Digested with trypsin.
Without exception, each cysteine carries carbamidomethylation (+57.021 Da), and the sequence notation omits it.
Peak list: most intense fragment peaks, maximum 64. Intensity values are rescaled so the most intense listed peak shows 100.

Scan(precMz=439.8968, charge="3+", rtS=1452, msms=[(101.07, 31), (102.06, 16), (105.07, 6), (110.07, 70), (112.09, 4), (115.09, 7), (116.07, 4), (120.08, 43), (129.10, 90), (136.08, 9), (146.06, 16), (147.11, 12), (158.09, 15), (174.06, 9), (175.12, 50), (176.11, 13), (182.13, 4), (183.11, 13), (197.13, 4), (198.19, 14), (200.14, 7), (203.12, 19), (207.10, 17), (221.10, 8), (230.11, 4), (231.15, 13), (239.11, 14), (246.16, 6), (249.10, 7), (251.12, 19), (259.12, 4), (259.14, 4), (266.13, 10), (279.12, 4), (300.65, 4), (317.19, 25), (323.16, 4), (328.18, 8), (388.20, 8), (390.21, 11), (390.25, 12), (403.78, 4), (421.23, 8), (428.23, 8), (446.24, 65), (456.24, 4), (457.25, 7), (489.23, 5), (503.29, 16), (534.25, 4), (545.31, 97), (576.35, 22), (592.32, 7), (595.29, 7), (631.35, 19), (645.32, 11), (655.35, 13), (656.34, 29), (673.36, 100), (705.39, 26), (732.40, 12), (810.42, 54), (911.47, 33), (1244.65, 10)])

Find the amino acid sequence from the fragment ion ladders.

Precursor: m/z 439.8968; charge: 3+; neutral mass: 1316.669 Da.

y ions read from the C-terminal end; the starting point is water plus a proton (19.018):
y1 175.12: +156.10 = R
y2 246.16: +71.04 = A
y3 317.19: +71.03 = A
y4 446.24: +129.05 = E
y5 545.31: +99.07 = V
y6 673.36: +128.05 = Q
y7 810.42: +137.06 = H
y8 911.47: +101.05 = T
Last y ion to MH+: 406.21 = a gap, not read here

Putting the steps together: [gap 406.21]THQVEAAR. This is not a full sequence.

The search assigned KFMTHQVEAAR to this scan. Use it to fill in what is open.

The gap of 406.21 is KFM, calculated 406.204.
Its calculated mass is 1316.666 Da, and the precursor gives 1316.669.

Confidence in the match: high, 99%
Fragment annotation:
y6	673.36
y5	545.31
immonium H	110.07
y4	446.24
y7	810.42
y1	175.12
immonium F	120.08
y8	911.47
immonium Q	101.07
y6-NH3	656.34
y3	317.19
FM-CO internal	251.12
immonium E	102.06
y1-NH3	158.09
TH internal	239.11
y6-H2O	655.35
b5	645.32
HQ internal	266.13
TH-H2O internal	221.10
y6-H2O++	328.18
y4-H2O	428.23
y10++	595.29
y2	246.16
b2-NH3	259.14
immonium R-NH3	112.09
FM internal	279.12
y8++	456.24
b5++	323.16